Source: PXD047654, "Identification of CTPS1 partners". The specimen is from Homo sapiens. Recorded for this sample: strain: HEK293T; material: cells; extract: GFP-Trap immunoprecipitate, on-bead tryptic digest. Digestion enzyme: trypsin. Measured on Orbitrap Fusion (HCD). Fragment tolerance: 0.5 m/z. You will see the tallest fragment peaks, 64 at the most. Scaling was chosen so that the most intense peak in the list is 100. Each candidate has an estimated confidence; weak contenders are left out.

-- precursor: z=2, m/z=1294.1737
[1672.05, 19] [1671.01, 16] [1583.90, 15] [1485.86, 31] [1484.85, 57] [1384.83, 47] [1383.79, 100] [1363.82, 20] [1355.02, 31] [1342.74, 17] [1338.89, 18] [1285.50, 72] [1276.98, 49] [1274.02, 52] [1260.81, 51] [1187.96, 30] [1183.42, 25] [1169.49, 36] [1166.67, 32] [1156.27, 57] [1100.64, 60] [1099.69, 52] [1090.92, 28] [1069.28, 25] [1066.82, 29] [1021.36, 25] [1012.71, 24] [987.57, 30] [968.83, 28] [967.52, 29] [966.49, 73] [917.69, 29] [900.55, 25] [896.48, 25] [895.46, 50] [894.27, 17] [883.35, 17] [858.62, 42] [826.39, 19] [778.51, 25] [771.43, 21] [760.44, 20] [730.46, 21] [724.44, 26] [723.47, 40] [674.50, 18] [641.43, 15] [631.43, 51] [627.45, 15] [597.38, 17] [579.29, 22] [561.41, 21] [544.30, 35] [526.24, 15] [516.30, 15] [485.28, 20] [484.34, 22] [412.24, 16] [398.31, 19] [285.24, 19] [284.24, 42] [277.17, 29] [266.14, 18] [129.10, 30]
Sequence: LYIGNLNESVTPADLEKVFAEHK 0.99
Mods: none | Formula: C117H183N29O37 | Calculated mass: 2586.3330 Da | Mass error: -0.0 ppm | Matched intensity: 49% | Bonds covered: 15 of 22 | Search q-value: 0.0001 | Order not shown by the fragments: L1-Y2, G4-N5, N7-E8, P12-D14, A20-E21, H22-K23
Annotated peaks: y2 284.24, y4 484.34, y5 631.43, y6 730.46, y7 858.62, y8 987.57, y9 1100.64, y12 1383.79, y13 1484.85, y14 1583.90, y15 1671.01, y20++ 1099.69, y21++ 1156.27, b2 277.17, b5 561.41, b6 674.50, b8 917.69, y1-H2O 129.10, y2-H2O 266.14, b5-NH3 544.30, b7-NH3 771.43, b8-NH3 900.55, a7 760.44, precursor-H2O++ 1285.50, y12 isotope 1384.83, y13 isotope 1485.86, y15 isotope 1672.05